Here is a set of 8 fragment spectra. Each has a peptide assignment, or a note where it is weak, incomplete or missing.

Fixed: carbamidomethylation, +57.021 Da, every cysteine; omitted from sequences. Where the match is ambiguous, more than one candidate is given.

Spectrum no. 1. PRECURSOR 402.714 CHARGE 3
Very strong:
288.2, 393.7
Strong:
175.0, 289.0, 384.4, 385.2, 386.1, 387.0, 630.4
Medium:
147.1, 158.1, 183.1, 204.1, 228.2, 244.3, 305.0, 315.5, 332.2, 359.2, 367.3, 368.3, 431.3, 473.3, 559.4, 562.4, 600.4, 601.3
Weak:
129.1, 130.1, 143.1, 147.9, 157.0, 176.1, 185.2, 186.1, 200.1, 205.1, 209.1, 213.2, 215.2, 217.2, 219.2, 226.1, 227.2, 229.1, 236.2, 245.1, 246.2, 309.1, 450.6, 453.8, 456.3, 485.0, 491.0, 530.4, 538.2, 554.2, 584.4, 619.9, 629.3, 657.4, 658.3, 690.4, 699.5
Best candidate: unassigned

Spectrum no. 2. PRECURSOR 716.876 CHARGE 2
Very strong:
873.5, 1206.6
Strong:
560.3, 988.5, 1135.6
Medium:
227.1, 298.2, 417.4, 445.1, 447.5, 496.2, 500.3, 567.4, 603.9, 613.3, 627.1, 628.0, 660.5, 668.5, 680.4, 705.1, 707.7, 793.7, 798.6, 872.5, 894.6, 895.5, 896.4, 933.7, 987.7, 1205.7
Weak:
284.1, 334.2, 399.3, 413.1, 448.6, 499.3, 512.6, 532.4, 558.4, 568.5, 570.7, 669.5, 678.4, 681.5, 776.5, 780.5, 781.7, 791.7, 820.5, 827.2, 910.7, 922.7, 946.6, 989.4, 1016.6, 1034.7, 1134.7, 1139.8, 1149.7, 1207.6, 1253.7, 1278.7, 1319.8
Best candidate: unknown

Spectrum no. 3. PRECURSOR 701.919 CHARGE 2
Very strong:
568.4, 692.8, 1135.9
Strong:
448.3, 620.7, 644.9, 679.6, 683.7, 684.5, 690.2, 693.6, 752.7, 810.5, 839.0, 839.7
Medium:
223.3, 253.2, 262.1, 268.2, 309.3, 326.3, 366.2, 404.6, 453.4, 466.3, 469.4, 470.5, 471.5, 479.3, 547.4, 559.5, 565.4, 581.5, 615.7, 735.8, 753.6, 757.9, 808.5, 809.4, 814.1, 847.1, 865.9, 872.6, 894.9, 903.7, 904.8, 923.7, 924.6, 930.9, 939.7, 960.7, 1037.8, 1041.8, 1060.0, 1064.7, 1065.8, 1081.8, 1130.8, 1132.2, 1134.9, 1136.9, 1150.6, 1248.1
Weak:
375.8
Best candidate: unassigned

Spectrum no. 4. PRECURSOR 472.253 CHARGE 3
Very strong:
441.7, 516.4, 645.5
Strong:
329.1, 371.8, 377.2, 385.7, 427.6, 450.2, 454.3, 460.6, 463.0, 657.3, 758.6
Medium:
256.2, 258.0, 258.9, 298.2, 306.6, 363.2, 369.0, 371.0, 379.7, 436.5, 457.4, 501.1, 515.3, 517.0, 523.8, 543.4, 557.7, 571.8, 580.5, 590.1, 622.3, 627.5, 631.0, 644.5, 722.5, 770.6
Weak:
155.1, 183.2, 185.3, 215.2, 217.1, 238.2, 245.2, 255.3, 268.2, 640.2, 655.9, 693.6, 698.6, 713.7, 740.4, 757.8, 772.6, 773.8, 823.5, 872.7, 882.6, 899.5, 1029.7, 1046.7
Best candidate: WARENPELSKGK (0.70)
Explained peaks: 369.0 is b6-18^2, 371.0 is y7-18^2, 379.7 is y7^2, 501.1 is y9^2, 515.3 is a4 or y5-17, 543.4 is b4, 644.5 is y6-17, 657.3 is b5, 758.6 is y7, 872.7 is y8

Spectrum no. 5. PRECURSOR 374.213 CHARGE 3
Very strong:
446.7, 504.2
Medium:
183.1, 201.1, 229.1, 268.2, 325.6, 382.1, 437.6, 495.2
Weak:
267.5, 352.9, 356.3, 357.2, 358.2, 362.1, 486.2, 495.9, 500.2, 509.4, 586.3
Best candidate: DIELDIFKK (0.80)
Explained peaks: 201.1 is a2, 229.1 is b2, 268.2 is y4^2, 325.6 is y5^2, 358.2 is b3, 446.7 is y7^2, 586.3 is b5

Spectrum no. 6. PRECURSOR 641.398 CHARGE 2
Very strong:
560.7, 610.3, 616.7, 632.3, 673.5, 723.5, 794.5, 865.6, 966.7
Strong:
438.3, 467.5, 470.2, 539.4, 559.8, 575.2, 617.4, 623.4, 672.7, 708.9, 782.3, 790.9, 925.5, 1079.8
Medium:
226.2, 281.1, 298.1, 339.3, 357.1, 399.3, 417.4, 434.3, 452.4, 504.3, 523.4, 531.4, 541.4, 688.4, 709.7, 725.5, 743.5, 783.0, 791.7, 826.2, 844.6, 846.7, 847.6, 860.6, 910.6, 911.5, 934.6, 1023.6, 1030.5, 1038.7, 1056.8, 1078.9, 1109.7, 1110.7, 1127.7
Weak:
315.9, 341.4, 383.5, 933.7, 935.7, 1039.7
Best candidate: no confident match

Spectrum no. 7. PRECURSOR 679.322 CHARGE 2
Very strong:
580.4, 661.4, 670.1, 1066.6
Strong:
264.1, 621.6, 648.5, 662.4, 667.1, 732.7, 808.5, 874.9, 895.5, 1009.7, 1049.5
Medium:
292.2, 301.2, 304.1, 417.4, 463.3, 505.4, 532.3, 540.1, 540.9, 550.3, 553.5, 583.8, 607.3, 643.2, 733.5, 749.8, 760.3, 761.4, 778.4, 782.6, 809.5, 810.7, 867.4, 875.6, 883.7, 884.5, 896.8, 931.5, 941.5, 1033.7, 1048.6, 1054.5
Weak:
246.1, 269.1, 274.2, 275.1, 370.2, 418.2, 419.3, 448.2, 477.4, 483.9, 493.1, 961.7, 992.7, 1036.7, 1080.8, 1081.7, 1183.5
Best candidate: NQDKYEYIER (0.30)
Explained peaks: 304.1 is y2, 417.4 is y3, 418.2 is y3+i, 580.4 is y4, 670.1 is precursor-18^2, 760.3 is b6-18, 761.4 is b6-17, 778.4 is b6, 941.5 is b7, 1036.7 is b8-18, 1054.5 is b8, 1183.5 is b9

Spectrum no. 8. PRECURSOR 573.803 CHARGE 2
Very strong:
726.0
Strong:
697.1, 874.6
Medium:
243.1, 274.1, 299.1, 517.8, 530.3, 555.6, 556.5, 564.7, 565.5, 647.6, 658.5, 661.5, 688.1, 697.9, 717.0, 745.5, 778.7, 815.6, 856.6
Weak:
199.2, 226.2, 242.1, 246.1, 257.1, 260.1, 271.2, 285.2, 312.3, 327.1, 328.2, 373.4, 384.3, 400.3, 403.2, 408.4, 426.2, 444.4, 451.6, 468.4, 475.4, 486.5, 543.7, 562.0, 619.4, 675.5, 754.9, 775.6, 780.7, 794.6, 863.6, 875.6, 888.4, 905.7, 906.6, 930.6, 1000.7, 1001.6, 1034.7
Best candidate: unidentified

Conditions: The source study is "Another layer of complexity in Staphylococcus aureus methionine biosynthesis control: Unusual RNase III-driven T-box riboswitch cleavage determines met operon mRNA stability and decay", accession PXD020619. Sample: Staphylococcus aureus subsp. aureus str. Newman. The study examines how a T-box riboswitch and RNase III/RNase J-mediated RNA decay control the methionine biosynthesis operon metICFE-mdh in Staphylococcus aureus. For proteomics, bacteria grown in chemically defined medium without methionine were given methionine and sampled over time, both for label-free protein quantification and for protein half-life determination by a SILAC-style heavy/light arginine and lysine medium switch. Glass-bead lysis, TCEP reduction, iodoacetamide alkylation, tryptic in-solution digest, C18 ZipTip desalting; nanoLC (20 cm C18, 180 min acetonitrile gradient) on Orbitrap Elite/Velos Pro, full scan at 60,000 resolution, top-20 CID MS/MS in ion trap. Enzyme: trypsin. The fragment scans are low resolution (about ±0.5 m/z).